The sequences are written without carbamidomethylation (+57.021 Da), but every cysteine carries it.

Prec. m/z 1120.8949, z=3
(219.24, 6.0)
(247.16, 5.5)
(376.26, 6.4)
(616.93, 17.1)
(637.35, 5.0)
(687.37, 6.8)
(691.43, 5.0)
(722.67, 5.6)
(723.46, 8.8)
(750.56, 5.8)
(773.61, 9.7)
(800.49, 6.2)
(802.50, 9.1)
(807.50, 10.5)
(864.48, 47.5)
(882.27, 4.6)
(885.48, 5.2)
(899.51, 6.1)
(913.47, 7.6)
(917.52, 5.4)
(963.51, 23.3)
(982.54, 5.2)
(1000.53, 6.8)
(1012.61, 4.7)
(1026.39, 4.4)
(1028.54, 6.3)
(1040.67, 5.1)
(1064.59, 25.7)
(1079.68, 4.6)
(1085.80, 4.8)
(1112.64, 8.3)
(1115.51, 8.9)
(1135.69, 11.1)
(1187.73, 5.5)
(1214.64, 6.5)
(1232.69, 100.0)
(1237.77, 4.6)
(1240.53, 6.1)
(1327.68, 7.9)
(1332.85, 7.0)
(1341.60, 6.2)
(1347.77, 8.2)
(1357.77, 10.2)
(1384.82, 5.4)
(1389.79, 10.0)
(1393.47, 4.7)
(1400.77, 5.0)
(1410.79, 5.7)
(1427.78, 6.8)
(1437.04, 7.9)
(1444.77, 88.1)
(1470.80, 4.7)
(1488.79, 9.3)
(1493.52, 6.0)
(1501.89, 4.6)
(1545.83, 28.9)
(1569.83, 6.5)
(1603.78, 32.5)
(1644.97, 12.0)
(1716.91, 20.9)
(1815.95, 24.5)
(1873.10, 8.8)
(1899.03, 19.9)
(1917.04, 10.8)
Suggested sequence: VFELSDLIYDHGVDIVTPDPATVGGLTETMR [firm]
Mods: none; Precursor mass error: +1.0 ppm
Ions assigned: y(5) (637.35), y(6) (750.56), y(7) (807.50), y(8) (864.48), y(9) (963.51), y(10) (1064.59), y(11) (1135.69), y(12) (1232.69), y(12)(2+) (616.93), y(13) (1347.77), y(14) (1444.77), y(15) (1545.83), y(15)(2+) (773.61), y(16) (1644.97), y(18) (1873.10), y(26)(2+) (1393.47), y(27)(2+) (1437.04), y(28)(2+) (1493.52), b(2) (247.16), b(3) (376.26), b(6) (691.43), b(8) (917.52), b(11) (1332.85), b(12) (1389.79), b(13) (1488.79), b(14) (1603.78), b(14)(2+) (802.50), b(15) (1716.91), b(16) (1815.95), b(17) (1917.04), y(12)-18 (1214.64), b(13)-18 (1470.80), b(17)-18 (1899.03), a(2) (219.24)

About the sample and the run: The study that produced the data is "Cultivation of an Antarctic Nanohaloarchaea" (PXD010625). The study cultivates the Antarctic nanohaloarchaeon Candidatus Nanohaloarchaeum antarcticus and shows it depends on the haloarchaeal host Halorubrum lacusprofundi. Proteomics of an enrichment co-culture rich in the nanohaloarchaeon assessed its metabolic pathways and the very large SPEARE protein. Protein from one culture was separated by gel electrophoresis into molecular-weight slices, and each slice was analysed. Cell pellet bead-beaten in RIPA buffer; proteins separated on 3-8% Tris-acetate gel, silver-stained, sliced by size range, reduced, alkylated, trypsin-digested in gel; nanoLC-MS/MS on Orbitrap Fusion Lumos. Sample conditions: run type: fraction series; organism: Candidatus Nanohaloarchaeum antarcticus with Halorubrum lacusprofundi (enrichment co-culture); material: cells (whole cell protein extract); extract: SDS-PAGE gel slice, in-gel trypsin digest; fraction: gel slice 52-95 kDa. Peptides were produced with trypsin as the protease. Which instrument? Orbitrap Fusion Lumos. Fragment m/z values are accurate only to about 0.5.